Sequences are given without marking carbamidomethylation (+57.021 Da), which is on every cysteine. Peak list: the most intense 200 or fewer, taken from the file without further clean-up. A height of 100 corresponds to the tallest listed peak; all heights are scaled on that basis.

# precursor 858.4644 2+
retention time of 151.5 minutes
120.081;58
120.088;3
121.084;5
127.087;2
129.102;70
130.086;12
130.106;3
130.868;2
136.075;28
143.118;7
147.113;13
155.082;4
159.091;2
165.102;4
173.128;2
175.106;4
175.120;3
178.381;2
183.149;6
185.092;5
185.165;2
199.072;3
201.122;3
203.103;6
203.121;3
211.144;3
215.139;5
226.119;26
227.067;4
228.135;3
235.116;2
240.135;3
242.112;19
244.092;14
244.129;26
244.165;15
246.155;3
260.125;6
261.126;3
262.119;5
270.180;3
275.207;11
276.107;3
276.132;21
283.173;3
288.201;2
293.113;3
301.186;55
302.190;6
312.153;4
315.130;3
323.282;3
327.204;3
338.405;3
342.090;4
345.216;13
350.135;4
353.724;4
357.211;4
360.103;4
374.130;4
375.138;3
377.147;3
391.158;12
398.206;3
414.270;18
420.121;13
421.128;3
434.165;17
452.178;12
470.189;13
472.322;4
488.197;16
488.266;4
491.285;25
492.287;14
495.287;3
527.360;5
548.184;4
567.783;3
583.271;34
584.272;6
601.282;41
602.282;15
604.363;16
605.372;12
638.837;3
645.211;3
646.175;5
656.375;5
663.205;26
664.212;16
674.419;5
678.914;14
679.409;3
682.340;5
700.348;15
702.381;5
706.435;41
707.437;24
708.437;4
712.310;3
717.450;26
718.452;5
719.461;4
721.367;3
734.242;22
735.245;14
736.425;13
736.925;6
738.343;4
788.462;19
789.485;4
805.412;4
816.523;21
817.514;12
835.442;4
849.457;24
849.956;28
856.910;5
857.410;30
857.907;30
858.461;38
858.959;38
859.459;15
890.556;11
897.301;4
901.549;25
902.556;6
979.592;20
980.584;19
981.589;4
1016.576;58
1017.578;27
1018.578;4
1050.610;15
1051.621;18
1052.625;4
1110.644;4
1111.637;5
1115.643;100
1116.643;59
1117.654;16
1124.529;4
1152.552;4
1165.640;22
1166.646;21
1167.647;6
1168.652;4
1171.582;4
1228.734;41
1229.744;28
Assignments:
m/z 147.113: y1
m/z 244.165: y2
m/z 301.186: y3
m/z 414.270: y4
m/z 674.419: y6
m/z 788.462: y7
m/z 901.549: y8
m/z 1016.576: y9
m/z 1115.643: y10
m/z 1228.734: y11
m/z 678.914: y12^2
m/z 736.425: y13^2
m/z 360.103: b3
m/z 488.197: b4
m/z 601.282: b5
m/z 700.348: b6
m/z 129.102: y1-H2O
m/z 130.086: y1-NH3
m/z 227.067: b2-H2O
m/z 342.090: b3-H2O
m/z 470.189: b4-H2O
m/z 583.271: b5-H2O
m/z 682.340: b6-H2O
m/z 849.457: precursor-H2O^2
m/z 849.956: precursor-NH3^2
m/z 858.461: precursor^2
m/z 127.087: internal GP-CO
m/z 155.082: internal GP
m/z 228.135: internal LN
m/z 244.129: internal DK
m/z 262.119: internal NF
m/z 357.211: internal DKI
m/z 120.081: imm. F
m/z 121.084: imm. F+i
m/z 130.106: y1-H2O+i
m/z 302.190: y3+i
m/z 584.272: b5-H2O+i
m/z 602.282: b5+i
m/z 736.925: y13^2+i
m/z 858.959: precursor^2+i
m/z 859.459: precursor^2+2i
m/z 902.556: y8+i
m/z 1017.578: y9+i
m/z 1018.578: y9+2i
m/z 1116.643: y10+i
m/z 1117.654: y10+2i
m/z 1229.744: y11+i
Interpretation: EDDKIVDLNFLIGPK
Assignment confidence: confident, 99%
Mods: none | Explained intensity: 53% | From protein: General transcription and DNA repair factor IIH helicase/translocase subunit XPB (ERCC3, P19447) | Residues: 473-487 | Protein's organism: Homo sapiens | Measured neutral mass: 1714.914 Da | Order not shown by the fragments: E1-D2, F10-L11

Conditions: The sample was sourced from Homo sapiens. Experimental condition: strain: LoVo. Protease used: trypsin. Fragmentation type: HCD.